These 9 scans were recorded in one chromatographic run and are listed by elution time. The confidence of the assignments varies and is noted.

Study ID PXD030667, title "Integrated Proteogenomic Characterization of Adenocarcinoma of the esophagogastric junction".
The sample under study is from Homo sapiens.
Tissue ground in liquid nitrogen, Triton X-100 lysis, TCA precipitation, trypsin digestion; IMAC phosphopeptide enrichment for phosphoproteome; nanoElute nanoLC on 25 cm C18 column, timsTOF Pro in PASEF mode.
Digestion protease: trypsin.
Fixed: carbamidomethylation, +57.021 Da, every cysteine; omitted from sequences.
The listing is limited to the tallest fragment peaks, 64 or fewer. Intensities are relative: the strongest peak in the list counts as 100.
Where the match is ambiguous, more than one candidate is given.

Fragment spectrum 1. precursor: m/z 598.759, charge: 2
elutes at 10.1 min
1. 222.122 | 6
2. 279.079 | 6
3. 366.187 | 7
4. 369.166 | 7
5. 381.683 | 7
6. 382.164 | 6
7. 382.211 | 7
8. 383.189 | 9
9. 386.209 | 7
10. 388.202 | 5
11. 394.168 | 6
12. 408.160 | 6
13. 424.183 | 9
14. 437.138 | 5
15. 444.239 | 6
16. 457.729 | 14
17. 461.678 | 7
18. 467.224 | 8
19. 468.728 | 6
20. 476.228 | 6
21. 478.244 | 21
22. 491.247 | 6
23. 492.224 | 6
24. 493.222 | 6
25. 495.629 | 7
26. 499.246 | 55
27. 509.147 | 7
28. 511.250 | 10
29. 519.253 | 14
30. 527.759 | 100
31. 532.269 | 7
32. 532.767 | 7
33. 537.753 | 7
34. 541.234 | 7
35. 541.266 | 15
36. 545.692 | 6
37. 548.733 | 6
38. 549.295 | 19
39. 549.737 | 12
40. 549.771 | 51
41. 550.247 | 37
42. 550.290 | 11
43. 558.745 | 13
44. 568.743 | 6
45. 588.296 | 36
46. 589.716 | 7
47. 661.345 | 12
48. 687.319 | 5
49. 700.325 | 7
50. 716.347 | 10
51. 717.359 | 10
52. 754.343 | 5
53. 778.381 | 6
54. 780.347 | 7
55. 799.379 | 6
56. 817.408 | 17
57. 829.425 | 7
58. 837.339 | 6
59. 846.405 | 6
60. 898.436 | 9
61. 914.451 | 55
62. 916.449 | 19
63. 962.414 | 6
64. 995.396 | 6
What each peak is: 491.247 = y4; 588.296 = y5; 716.347 = y6; 817.408 = y7; 914.451 = y8; 457.729 = y8 2+; 386.209 = y3-H2O; 799.379 = y7-H2O; 499.246 = y9-H3PO4 2+; 383.189 = b4-H3PO4; 511.250 = b5-H3PO4; 549.771 = precursor-H3PO4 2+
Shortlist:
  TT(+79.97)PTQPSEQK | 0.85
  T(+79.97)TPTQPSEQK | 0.10
Elemental formula: C46H78N13O22P; Intensity explained: 34%; Source protein: SR-related and CTD-associated factor 4 (SCAF4, O95104); Protein's organism: Homo sapiens

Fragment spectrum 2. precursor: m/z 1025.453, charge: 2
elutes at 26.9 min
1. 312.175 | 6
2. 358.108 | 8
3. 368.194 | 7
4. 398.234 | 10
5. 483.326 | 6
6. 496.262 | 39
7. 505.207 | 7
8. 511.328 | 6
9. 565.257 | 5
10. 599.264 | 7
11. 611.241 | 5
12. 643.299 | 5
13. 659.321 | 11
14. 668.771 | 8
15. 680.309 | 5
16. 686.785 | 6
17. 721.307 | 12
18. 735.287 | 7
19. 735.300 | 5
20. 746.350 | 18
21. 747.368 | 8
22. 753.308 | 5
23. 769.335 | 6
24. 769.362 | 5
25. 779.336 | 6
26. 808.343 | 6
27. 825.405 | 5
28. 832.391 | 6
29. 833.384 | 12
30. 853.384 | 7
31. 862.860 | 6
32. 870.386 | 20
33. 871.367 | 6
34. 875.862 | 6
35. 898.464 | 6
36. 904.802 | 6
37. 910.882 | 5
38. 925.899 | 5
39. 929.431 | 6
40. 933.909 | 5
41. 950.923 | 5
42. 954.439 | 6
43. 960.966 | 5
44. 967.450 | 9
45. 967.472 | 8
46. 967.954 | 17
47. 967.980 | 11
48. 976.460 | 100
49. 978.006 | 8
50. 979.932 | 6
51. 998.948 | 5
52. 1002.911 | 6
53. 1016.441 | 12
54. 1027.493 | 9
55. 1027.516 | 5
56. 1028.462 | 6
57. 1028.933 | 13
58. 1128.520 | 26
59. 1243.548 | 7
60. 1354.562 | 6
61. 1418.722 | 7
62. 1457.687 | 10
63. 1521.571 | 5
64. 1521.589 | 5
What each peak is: 312.175 = y2; 496.262 = y4; 659.321 = y5; 746.350 = y6; 833.384 = y7; 1128.520 = y10; 1243.548 = y11; 686.785 = y12 2+; 398.234 = b4; 511.328 = b5; 1354.562 = y12-H2O; 1521.571 = y13-H2O; 721.307 = y13-H3PO4 2+; 870.386 = y16-H3PO4 2+; 910.882 = y16-NH3 2+; 483.326 = a5; 976.460 = precursor-H3PO4 2+; 1016.441 = precursor-H2O 2+
Shortlist:
  LVNALS(+79.97)EDTGHSSYPSHR | 0.98
Elemental formula: C83H129N26O33P; Intensity explained: 50%; Source protein: Chemerin-like receptor 1 (CMKLR1, Q99788); Protein's organism: Homo sapiens

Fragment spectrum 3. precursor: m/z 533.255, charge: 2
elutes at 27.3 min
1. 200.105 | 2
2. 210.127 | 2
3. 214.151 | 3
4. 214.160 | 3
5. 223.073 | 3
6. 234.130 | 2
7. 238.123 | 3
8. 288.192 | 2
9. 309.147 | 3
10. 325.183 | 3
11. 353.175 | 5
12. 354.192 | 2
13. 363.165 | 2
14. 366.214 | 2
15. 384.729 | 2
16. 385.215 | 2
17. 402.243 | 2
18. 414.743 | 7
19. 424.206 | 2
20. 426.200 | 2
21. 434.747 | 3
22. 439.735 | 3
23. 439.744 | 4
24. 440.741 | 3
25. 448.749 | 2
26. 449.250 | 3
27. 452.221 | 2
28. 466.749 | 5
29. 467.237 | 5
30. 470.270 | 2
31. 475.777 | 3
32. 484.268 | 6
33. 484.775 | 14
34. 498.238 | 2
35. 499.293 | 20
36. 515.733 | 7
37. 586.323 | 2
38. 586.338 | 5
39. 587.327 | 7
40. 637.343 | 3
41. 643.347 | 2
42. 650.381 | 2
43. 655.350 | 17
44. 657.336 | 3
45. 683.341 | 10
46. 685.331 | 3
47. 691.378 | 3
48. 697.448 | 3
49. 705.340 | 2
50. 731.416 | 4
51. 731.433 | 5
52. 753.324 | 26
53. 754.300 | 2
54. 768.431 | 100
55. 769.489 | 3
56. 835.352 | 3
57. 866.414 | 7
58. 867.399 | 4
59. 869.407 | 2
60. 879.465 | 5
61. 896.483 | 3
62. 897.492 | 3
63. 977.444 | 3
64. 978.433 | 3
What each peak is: 402.243 = y3; 499.293 = y4; 586.338 = y5; 753.324 = y6; 866.414 = y7; 200.105 = b2; 385.215 = y3-NH3; 655.350 = y6-H3PO4; 768.431 = y7-H3PO4; 384.729 = y7-H3PO4 2+; 896.483 = y8-H3PO4; 977.444 = y8-NH3; 448.749 = y8-H3PO4 2+; 484.268 = precursor-H3PO4 2+; 325.183 = internal PNL; 897.492 = y8-H3PO4 isotope
Shortlist:
  AQIS(+79.97)SPNLR | 0.85
  AQISS(+79.97)PNLR | 0.15
Elemental formula: C41H73N14O17P; Intensity explained: 54%; Source protein: SH3 and PX domain-containing protein 2A (SH3PXD2A, Q5TCZ1); Protein's organism: Homo sapiens

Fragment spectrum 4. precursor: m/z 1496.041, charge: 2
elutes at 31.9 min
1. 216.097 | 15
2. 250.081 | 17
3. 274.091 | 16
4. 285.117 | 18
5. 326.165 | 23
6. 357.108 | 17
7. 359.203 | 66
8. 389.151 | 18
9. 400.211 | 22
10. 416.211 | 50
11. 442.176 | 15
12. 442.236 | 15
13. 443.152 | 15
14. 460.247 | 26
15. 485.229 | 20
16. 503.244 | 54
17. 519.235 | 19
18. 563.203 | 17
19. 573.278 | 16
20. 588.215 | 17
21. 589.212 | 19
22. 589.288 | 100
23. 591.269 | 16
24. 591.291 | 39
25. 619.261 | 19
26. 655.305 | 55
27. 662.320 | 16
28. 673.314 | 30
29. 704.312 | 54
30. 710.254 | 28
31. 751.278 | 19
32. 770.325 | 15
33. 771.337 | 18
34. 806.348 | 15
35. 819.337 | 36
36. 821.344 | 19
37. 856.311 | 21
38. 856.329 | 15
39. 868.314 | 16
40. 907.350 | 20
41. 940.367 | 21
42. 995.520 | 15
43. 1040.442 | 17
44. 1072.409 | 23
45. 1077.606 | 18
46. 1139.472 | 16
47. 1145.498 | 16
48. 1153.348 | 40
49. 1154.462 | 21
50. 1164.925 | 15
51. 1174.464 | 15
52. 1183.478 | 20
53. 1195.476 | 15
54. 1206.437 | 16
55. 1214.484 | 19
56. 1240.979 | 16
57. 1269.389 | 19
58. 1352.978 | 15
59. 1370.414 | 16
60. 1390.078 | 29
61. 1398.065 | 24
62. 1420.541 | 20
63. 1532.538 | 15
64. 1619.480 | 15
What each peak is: 359.203 = y3; 460.247 = y4; 589.288 = y5; 704.312 = y6; 819.337 = y7; 1619.480 = y13; 416.211 = b4; 503.244 = b5; 806.348 = b8; 442.236 = y4-H2O; 485.229 = b5-H2O; 673.314 = b7-H2O
Shortlist:
  SISQSSTDSYSSAAS(+79.97)YTDS(+79.97)SDDETSPR | 0.10
  SISQSSTDSYSSAASYT(+79.97)DSS(+79.97)DDETSPR | 0.10
  SISQSSTDSYSSAASYT(+79.97)DS(+79.97)SDDETSPR | 0.10
  SISQSSTDSYSSAAS(+79.97)YTDSS(+79.97)DDETSPR | 0.10

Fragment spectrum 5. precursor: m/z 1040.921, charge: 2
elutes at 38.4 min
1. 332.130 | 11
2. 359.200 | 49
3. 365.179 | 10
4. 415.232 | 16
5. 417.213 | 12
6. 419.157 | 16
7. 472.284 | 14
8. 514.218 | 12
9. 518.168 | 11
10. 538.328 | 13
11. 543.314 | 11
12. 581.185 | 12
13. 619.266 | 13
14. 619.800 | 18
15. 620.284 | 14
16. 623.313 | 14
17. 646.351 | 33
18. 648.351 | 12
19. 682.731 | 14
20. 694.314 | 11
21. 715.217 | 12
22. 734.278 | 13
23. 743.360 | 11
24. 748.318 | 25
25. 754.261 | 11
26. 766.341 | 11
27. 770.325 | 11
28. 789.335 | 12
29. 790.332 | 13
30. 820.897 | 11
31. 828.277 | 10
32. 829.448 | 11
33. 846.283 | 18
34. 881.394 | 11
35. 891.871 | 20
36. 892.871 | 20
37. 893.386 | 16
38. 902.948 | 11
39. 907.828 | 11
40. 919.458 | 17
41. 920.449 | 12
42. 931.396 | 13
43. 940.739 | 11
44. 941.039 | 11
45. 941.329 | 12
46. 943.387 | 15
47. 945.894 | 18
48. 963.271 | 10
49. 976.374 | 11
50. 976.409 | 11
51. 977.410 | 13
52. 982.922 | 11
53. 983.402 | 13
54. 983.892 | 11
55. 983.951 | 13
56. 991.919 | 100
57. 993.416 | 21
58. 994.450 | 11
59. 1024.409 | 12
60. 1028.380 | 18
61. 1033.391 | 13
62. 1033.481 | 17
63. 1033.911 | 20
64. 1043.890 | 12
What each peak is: 359.200 = y3; 472.284 = y4; 646.351 = y6; 1033.481 = y10; 846.283 = b7; 743.360 = y7-H2O; 891.871 = y17-H3PO4 2+; 417.213 = b4-H2O; 619.266 = b6-H3PO4; 828.277 = b7-H2O; 991.919 = precursor-H3PO4 2+
Shortlist:
  LSFSDS(+79.97)ESDNSADSSLPSR | 0.50
  LSFS(+79.97)DSESDNSADSSLPSR | 0.25
  LSFSDSES(+79.97)DNSADSSLPSR | 0.10
  LS(+79.97)FSDSESDNSADSSLPSR | 0.05
Source protein: Protein ENL (MLLT1, Q03111); Protein's organism: Homo sapiens

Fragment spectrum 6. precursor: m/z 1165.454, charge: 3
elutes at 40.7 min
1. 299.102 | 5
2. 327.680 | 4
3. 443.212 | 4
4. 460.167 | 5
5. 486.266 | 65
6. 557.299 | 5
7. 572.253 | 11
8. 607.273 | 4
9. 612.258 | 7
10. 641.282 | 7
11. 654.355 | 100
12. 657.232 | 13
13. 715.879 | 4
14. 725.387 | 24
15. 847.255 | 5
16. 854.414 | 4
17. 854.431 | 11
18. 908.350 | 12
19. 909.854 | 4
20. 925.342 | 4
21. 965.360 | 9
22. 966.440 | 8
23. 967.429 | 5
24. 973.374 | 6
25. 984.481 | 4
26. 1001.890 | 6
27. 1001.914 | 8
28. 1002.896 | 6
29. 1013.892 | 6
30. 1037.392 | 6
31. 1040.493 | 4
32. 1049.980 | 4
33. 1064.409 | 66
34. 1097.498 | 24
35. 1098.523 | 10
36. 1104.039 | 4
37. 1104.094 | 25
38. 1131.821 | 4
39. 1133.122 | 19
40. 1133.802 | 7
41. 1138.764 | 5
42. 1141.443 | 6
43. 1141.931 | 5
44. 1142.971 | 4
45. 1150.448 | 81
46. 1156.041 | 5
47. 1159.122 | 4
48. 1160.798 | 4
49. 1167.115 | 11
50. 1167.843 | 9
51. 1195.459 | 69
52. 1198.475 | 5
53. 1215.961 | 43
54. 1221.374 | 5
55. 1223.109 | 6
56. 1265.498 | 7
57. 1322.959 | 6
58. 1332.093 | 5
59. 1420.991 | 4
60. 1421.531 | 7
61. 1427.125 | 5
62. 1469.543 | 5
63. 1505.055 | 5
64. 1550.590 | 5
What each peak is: 486.266 = y6; 557.299 = y7; 654.355 = y8; 327.680 = y8 2+; 725.387 = y9; 854.431 = y10; 1040.493 = y12; 1097.498 = y13; 908.350 = y19 2+; 1037.392 = y21 2+; 1150.448 = y23 2+; 1215.961 = y24 2+; 1265.498 = y25 2+; 443.212 = b4; 572.253 = b5; 1064.409 = b9; 1195.459 = b10; 1421.531 = b12; 1550.590 = b13; 1141.443 = y23-H2O 2+; 1141.931 = y23-NH3 2+; 641.282 = b6-H3PO4; 966.440 = b9-H3PO4
Shortlist:
  EAELES(+79.97)PEVMPEEEDEDDEDGGEEAPAPGGAGK | 0.90
Elemental formula: C138H209N34O68PS; Intensity explained: 68%; Source protein: SURP and G-patch domain-containing protein 2 (SUGP2, Q8IX01); Protein's organism: Homo sapiens

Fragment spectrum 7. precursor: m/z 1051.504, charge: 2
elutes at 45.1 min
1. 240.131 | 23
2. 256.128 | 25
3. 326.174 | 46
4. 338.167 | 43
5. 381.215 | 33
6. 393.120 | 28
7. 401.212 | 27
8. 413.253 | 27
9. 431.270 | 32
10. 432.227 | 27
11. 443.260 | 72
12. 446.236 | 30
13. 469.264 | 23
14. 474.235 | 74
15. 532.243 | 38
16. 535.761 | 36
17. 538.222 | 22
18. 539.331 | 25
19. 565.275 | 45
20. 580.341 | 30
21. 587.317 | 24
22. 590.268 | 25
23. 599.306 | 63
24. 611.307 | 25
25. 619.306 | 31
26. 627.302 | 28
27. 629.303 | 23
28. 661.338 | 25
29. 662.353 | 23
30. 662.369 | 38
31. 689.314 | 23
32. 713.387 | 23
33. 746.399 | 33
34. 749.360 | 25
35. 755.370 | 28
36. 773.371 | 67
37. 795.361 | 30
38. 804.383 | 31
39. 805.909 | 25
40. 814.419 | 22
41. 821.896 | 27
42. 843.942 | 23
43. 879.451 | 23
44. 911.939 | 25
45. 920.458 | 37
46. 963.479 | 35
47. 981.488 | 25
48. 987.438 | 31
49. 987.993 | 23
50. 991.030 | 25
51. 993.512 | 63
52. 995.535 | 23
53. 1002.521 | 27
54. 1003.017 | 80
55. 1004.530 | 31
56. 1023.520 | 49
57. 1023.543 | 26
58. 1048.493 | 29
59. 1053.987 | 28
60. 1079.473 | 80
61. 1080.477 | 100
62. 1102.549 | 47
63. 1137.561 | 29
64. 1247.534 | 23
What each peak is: 443.260 = y5; 1079.473 = y11; 773.371 = b7; 1023.520 = b9; 599.306 = y7-H3PO4; 981.488 = y11-H3PO4; 755.370 = b7-H2O; 995.535 = a9; 1002.521 = precursor-H3PO4 2+; 1080.477 = y11 isotope
Shortlist:
  LGELTMQLHPVADSS(+79.97)PAGAK | 0.50
  LGELTMQLHPVADS(+79.97)SPAGAK | 0.10

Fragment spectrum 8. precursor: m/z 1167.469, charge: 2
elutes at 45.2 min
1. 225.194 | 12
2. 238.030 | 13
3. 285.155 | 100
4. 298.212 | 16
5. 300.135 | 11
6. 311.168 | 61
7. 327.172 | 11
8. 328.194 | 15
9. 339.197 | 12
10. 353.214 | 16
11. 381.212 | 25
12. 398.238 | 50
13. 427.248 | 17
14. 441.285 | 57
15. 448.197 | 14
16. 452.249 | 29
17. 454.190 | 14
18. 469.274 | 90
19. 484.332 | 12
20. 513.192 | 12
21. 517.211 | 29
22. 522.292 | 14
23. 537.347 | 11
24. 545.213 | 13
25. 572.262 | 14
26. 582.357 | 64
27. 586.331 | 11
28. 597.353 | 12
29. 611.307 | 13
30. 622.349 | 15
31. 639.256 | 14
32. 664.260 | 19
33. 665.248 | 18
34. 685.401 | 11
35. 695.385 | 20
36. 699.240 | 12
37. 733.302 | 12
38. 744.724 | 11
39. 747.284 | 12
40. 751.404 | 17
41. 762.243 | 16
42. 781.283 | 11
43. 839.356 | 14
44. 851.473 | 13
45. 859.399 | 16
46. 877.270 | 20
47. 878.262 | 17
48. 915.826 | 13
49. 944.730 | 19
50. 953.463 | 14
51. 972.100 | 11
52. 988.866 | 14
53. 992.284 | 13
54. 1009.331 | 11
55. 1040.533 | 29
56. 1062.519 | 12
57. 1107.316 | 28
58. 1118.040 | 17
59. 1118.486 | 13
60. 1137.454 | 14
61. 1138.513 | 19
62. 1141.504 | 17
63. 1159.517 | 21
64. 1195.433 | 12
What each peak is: 448.197 = y4; 762.243 = y6; 877.270 = y7; 992.284 = y8; 1107.316 = y9; 285.155 = b3; 398.238 = b4; 469.274 = b5; 582.357 = b6; 664.260 = y6-H3PO4; 1009.331 = y9-H3PO4; 381.212 = b4-NH3; 452.249 = b5-NH3; 751.404 = b8-NH3; 1118.486 = precursor-H3PO4 2+; 298.212 = internal ILA
Shortlist:
  NGILAIEGTGSDVDDDM(+15.99)S(+79.97)GDEK | 0.90
Elemental formula: C89H145N24O45PS; Intensity explained: 40%; Source protein: Ubiquitin carboxyl-terminal hydrolase 9X (USP9X, Q93008); Protein's organism: Homo sapiens

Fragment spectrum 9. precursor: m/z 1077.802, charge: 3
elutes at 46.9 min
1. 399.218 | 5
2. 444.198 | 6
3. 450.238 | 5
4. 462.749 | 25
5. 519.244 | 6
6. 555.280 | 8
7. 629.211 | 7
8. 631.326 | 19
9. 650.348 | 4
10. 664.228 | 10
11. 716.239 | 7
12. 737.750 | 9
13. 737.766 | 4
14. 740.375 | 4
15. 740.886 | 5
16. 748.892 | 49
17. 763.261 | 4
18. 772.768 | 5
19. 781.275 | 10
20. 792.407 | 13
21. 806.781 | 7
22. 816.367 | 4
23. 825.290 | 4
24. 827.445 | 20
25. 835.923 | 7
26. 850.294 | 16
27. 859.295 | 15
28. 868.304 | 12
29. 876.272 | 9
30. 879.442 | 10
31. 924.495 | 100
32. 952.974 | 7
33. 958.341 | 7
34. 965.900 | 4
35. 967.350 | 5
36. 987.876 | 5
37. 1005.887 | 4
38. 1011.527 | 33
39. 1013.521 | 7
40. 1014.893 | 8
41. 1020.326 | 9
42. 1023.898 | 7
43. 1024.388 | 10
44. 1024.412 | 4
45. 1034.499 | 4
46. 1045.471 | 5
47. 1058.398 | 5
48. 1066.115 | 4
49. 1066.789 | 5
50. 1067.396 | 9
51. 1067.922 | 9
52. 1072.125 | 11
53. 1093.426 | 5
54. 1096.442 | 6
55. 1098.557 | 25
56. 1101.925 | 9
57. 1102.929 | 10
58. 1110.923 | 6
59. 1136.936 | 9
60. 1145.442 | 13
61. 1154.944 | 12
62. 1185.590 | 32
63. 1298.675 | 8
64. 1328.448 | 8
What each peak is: 631.326 = y5; 827.445 = y7; 924.495 = y8; 462.749 = y8 2+; 1011.527 = y9; 1098.557 = y10; 1185.590 = y11; 1298.675 = y12; 748.892 = y14 2+; 792.407 = y15 2+; 835.923 = y16 2+; 879.442 = y17 2+; 952.974 = y18 2+; 1034.499 = y19 2+; 629.211 = b5; 716.239 = b6; 876.272 = b7; 1020.326 = b9; 664.228 = b12 2+; 737.766 = b13 2+; 781.275 = b14 2+; 868.304 = b16 2+; 967.350 = b18 2+; 1023.898 = b19 2+; 1110.923 = b21 2+; 740.375 = y14-NH3 2+; 444.198 = b4-H3PO4; 772.768 = b14-NH3 2+; 859.295 = b16-H2O 2+; 958.341 = b18-H2O 2+; 1014.893 = b19-H2O 2+; 1058.398 = b20-H2O 2+; 1101.925 = b21-H2O 2+; 1145.442 = b22-H2O 2+; 1072.125 = precursor-NH3 3+
Shortlist:
  RSS(+79.97)MSSCGSSGYFSSSPTLSSSPPVLCNPK | 0.40
  RS(+79.97)SMSSCGSSGYFSSSPTLSSSPPVLCNPK | 0.40
  RSSMS(+79.97)SCGSSGYFSSSPTLSSSPPVLCNPK | 0.15
Source protein: DEP domain-containing mTOR-interacting protein (DEPTOR, Q8TB45); Protein's organism: Homo sapiens